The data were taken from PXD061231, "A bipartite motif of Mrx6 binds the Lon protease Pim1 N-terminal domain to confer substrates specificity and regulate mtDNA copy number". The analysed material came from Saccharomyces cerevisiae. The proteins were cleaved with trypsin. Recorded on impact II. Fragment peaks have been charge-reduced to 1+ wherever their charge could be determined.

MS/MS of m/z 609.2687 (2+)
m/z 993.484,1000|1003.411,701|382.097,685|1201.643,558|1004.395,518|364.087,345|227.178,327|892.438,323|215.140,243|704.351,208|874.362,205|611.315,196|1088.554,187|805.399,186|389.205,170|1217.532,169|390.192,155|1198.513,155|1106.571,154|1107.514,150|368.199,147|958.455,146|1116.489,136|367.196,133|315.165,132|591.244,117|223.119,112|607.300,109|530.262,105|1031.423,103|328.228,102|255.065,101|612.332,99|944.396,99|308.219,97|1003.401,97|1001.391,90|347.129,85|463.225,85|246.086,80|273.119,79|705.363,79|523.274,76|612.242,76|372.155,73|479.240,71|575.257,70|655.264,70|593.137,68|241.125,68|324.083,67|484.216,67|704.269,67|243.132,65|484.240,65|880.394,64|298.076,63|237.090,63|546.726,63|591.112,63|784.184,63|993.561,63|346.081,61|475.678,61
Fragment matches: 367.196 [y3 +YGK], 530.262 [y4 +Y], 874.362 [y7 +NDD], 1003.401 [y8 +E], 1116.489 [y9 +I], 215.140 [b2 +TI], 1217.532 [precursor]
Matches: {"TIENDDYYGK": "90%"}
Modifications: none; Molecular formula: C53H76N12O21; Calculated monoisotopic mass: 1216.5248 Da; Precursor error: -1.6 ppm; Matched intensity: 10%; From protein: Serine/threonine-protein kinase Haspin homolog ALK2 (ALK2, P32789); Residues: 81-90; Organism: Saccharomyces cerevisiae